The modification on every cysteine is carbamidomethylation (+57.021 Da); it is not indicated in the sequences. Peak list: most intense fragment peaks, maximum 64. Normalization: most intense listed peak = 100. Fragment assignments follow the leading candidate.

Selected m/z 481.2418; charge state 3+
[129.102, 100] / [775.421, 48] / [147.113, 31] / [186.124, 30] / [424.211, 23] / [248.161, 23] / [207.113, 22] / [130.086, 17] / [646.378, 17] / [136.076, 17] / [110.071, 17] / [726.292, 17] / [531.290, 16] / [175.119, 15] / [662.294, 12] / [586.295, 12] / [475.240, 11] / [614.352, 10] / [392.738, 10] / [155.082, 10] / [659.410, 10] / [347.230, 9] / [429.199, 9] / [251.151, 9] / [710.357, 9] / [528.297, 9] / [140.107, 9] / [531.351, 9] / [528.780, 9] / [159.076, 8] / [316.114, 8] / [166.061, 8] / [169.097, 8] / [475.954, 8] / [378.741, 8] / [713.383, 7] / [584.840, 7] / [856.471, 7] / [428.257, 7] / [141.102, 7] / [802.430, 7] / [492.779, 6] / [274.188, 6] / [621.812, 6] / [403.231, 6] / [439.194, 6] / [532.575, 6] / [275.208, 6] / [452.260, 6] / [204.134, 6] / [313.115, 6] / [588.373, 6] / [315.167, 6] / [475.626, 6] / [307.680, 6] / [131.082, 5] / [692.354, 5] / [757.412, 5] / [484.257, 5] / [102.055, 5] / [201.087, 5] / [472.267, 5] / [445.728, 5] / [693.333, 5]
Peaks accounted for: 147.113 [y1 +K]; 275.208 [y2 +K]; 856.471 [y6]; 528.780 [y8(2+) +AE]; 586.295 [y9(2+) +D]; 621.812 [y10(2+) +A]; 129.102 [y1-18]; 130.086 [y1-17]; 484.257 [y7-18(2+)]; 439.194 [b5-18]; 475.240 [precursor-18(3+)]; 102.055 [Imm-E]; 110.071 [Imm-H]
Matches:
1) QAADAEMEK[Propionyl]HKK (likely, 80%)
Neutral mass: 1440.704 Da

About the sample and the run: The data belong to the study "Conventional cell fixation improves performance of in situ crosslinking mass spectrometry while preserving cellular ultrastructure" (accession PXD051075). Organisms in this study: Escherichia coli and Homo sapiens. The study tests whether pre-fixing cells with 4% formaldehyde, optionally followed by Triton X-100 permeabilization, preserves cell structure and improves in situ protein labeling and crosslinking for crosslinking mass spectrometry. These runs are monovalent NHS-ester labeling experiments in A549 lung carcinoma cells, comparing live cells with formaldehyde-fixed and fixed plus permeabilized cells, to measure the percent of the proteome labeled. Experimental condition: strain: A549; material: cells; treatment: no fixation; dose: 1 mM labeling reagent; time: 30 min labeling; medium: Ham's F-12K with 10% FBS. Proteins were cut into peptides with trypsin. Spectra were recorded on Orbitrap Eclipse using HCD fragmentation.